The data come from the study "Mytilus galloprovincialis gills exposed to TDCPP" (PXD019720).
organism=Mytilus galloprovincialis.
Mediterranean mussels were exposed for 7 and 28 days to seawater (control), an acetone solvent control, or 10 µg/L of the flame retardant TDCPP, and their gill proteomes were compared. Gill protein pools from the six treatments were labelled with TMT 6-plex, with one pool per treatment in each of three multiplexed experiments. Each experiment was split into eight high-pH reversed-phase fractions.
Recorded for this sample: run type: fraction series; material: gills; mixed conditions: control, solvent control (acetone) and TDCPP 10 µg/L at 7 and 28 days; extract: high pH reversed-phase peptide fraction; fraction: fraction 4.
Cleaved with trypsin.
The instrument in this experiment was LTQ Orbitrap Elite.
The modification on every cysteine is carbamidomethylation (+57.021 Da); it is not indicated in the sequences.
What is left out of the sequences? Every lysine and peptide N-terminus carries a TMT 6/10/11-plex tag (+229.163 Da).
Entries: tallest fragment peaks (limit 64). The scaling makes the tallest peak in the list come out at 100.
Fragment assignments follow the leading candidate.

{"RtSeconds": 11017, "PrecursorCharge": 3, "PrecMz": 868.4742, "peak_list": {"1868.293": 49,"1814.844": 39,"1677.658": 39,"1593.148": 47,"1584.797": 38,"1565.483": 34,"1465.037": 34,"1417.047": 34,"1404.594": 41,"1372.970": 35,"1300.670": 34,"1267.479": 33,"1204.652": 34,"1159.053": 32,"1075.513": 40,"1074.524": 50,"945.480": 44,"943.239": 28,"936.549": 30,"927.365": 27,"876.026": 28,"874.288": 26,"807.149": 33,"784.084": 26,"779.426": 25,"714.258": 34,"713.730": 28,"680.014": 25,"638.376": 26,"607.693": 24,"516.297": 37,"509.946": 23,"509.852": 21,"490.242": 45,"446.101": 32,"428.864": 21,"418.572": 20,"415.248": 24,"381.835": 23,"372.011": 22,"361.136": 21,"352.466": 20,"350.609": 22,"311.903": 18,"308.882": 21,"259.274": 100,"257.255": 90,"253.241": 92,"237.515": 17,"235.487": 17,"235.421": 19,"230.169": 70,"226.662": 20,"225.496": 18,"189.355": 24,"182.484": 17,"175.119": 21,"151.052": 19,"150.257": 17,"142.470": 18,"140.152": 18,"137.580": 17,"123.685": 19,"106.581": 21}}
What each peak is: y1 175.119, y3 490.242, y7 1204.652, b2 415.248, b3 516.297, b8 945.480, b9 1074.524, intact tag 230.169
Assignment: GQTLGGSDELLVEIKDWER (0.90)
Mods: only the fixed ones
Elemental formula: C109[13C]8H189N27[15N]2O37
Theoretical neutral mass: 2602.4008 Da
Precursor neutral mass: 2602.401 Da
Residues the ladder does not order: G1-Q2, L4-D8, L10-V12, E13-D16, W17-E18